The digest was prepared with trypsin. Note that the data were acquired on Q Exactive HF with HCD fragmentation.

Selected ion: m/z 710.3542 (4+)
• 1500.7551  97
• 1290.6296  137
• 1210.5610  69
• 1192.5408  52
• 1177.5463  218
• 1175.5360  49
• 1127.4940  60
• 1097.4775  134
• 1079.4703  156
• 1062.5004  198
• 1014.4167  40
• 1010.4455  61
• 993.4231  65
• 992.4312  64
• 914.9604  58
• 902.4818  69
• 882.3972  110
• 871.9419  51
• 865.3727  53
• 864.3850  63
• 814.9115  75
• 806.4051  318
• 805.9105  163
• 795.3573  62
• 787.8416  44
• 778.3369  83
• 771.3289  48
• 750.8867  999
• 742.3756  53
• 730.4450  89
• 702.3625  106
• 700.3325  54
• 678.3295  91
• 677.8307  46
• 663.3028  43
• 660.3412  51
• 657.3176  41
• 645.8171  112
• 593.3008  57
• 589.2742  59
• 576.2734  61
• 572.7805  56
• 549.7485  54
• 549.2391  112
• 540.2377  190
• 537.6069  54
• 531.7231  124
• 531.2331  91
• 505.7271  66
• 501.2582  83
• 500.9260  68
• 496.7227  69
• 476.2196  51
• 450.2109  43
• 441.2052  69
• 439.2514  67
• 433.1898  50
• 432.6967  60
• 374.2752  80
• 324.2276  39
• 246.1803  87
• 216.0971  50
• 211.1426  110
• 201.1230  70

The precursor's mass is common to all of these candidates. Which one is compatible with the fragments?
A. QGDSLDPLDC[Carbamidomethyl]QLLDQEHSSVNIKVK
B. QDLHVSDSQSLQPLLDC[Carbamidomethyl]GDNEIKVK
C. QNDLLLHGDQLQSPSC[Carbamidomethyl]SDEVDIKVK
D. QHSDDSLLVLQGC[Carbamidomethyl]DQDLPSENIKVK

Final answer: B, QDLHVSDSQSLQPLLDC[Carbamidomethyl]GDNEIKVK.

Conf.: very high, 99%
Ion assignments: y(2) +VK = 246.18 | y(3) +K = 374.28 | y(6) +NEI = 730.45 | y(8) +GD = 902.48 | y(10) +DC[Carbamidomethyl] = 1177.55 | y(10)++ = 589.27 | y(11) +L = 1290.63 | y(11)++ = 645.82 | y(12)++ +L = 702.36 | y(13) +P = 1500.76 | y(13)++ = 750.89 | y(13)+++ = 500.93 | y(14)++ +Q = 814.91 | y(16)++ +SL = 914.96 | y(24)++++ = 678.33 | b(5) = 593.30 | b(7) +SD = 795.36 | b(8) +S = 882.40 | b(9) +Q = 1010.45 | b(9)++ = 505.73 | b(10) +S = 1097.48 | b(10)++ = 549.24 | b(11) +L = 1210.56 | y(13)-NH3++ = 742.38 | y(14)-H2O++ = 805.91 | y(14)-NH3++ = 806.41 | b(4)-H2O = 476.22 | b(5)-NH3 = 576.27 | b(6)-NH3 = 663.30 | b(7)-NH3 = 778.34 | b(8)-H2O = 864.39 | b(8)-NH3 = 865.37 | b(8)-H2O++ = 432.70 | b(8)-NH3++ = 433.19 | b(9)-H2O = 992.43 | b(9)-NH3 = 993.42 | b(9)-H2O++ = 496.72 | b(10)-H2O = 1079.47 | b(10)-H2O++ = 540.24 | b(11)-H2O = 1192.54 | a(2) = 216.10 | internal SL = 201.12 | internal PL = 211.14 | internal PLL = 324.23 | internal PLLD = 439.25 | y(13)+++ M+1 = 501.26